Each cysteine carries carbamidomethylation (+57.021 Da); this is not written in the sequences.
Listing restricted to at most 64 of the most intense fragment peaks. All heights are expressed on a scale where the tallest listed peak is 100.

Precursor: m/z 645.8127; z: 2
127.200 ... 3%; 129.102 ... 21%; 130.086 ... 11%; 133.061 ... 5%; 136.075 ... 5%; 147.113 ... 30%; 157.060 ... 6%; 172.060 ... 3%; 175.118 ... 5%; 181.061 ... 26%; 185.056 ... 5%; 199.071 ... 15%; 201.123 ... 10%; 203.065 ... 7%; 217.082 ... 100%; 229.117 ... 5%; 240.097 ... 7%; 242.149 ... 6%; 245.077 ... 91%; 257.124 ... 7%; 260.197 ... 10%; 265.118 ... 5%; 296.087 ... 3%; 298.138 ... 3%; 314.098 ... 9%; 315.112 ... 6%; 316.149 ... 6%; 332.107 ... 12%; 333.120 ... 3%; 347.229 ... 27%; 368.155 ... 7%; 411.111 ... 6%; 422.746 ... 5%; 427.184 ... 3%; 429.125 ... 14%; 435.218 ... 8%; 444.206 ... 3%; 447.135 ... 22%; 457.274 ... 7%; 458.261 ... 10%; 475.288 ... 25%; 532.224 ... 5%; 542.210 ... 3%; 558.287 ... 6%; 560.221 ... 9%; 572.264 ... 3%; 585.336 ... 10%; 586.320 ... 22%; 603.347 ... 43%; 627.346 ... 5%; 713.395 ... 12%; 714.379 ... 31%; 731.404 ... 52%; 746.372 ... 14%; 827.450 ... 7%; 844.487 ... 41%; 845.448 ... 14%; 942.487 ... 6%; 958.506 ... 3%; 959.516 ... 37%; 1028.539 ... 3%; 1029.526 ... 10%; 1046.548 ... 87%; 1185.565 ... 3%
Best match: DESDLQQQSLK
Match confidence: firm, 99%
PTMs: none
Calculated monoisotopic mass: 1289.6099 Da
Precursor mass error: +0.7 ppm
Share of listed intensity explained: 83%
Protein match: Spectrin beta chain, non-erythrocytic 1 (SPTBN1, A0A2B4S1Q1)
Species: Stylophora pistillata
Cleavage: one end was not made by the enzyme
Labelled peaks: 217.082 a2; 245.077 b2; 1046.548 y9; 731.404 y6; 603.347 y5; 844.487 y7; 959.516 y8; 714.379 y6-NH3; 147.113 y1; 347.229 y3; 475.288 y4; 447.135 b4; 586.320 y5-NH3; 129.102 y1-H2O; 429.125 b4-H2O; 713.395 y6-H2O; 332.107 b3; 130.086 y1-NH3; 260.197 y2; 458.261 y4-NH3; 585.336 y5-H2O; 1029.526 y9-NH3; 201.123 internal-SL; 314.098 b3-H2O; 560.221 b5; 203.065 internal-SD; 257.124 internal-QQ; 457.274 y4-H2O; 316.149 internal-SDL; 942.487 y8-NH3; 242.149 internal-LQ; 532.224 a5; 185.056 internal-SD-H2O; 422.746 y7^2; 229.117 internal-DL; 542.210 b5-H2O; 298.138 internal-SDL-H2O; 444.206 internal-SDLQ; 1028.539 y9-H2O

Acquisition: Protein digestion was performed with trypsin. Tandem mass spectra were obtained by HCD.